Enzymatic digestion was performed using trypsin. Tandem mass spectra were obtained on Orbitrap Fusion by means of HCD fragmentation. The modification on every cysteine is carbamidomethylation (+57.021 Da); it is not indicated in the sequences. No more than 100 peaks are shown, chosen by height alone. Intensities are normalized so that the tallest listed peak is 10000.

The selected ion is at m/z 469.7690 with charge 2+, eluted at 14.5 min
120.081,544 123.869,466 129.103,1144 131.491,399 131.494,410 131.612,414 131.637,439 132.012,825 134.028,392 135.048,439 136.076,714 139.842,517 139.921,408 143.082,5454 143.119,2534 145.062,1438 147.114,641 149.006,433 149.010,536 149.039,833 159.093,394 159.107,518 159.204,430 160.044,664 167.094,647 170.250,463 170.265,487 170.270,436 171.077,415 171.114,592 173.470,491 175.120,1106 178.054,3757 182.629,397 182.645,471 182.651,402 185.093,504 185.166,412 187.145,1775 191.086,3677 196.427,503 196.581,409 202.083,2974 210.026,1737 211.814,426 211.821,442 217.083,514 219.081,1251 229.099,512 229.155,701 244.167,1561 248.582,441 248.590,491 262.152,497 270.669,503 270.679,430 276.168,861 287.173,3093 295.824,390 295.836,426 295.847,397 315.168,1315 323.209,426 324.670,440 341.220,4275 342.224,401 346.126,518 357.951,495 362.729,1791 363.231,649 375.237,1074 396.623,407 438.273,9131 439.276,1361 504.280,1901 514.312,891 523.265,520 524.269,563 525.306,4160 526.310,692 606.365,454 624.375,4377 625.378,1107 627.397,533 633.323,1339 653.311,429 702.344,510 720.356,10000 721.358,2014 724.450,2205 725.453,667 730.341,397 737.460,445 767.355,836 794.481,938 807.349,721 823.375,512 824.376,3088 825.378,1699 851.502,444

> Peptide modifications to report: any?
Nope.

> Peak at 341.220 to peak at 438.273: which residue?
Difference 97.053, in line with proline (P) (residue mass 97.053).

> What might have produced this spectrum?
* SGGIVSPPPK, probability 99%

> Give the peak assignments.
147.11: y1
244.17: y2
341.22: y3
438.27: y4
525.31: y5
624.38: y6
737.46: y7
794.48: y8
851.50: y9
145.06: b2
202.08: b3
315.17: b4
129.10: y1-H2O
323.21: y3-H2O
606.37: y6-H2O
287.17: a4
342.22: y3+i
439.28: y4+i
526.31: y5+i
625.38: y6+i

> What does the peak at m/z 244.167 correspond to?
mz=244.167; ion=y2; description=the last 2 residues (PK), charge 1+

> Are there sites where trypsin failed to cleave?
No missed sites.